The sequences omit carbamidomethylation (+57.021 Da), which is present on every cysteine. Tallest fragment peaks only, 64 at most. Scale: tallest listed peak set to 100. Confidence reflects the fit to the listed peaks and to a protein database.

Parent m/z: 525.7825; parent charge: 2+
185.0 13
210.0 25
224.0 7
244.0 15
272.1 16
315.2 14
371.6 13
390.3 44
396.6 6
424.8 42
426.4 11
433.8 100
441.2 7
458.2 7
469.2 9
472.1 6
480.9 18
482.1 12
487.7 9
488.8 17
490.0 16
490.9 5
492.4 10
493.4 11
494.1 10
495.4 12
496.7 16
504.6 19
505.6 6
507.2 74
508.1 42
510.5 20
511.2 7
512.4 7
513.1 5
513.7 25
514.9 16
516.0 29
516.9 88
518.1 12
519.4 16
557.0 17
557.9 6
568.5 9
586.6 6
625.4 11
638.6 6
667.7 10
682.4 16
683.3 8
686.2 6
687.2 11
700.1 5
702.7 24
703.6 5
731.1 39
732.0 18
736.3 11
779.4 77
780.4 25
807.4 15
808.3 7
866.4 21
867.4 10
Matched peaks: 185.0 b2; 244.0 y2 or a3; 272.1 b3; 315.2 y3; 390.3 y9^2; 433.8 y10^2; 516.9 prec-H2O^2; 568.5 y6; 625.4 y7; 682.4 y8; 683.3 y8 M+1; 736.3 b9; 779.4 y9; 780.4 y9 M+1; 807.4 b10; 808.3 b10 M+1; 866.4 y10; 867.4 y10 M+1
Candidate: SPSPGGPGVAPK (0.99)
Chemical formula: C46H75N13O15
Calculated monoisotopic mass: 1049.5506 Da
Error: -0.1 ppm
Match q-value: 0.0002
Protein match: Enhancer of polycomb-like protein (CHLRE_03g196400v5, A0A2K3DYQ1)
Protein's organism: Chlamydomonas reinhardtii

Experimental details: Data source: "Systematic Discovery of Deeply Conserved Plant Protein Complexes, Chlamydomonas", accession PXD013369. Species: Chlamydomonas reinhardtii. Recorded for this sample: run type: fraction series; strain: UTEX 2337 (cell wall-less); material: whole cells; extract: nuclear extract (CelLytic PN kit); method: size exclusion fractionation (BioSep-SEC-s4000), Orbitrap Fusion; fraction: 14. The protease used was trypsin. Expect fragment mass errors of up to 0.5 m/z.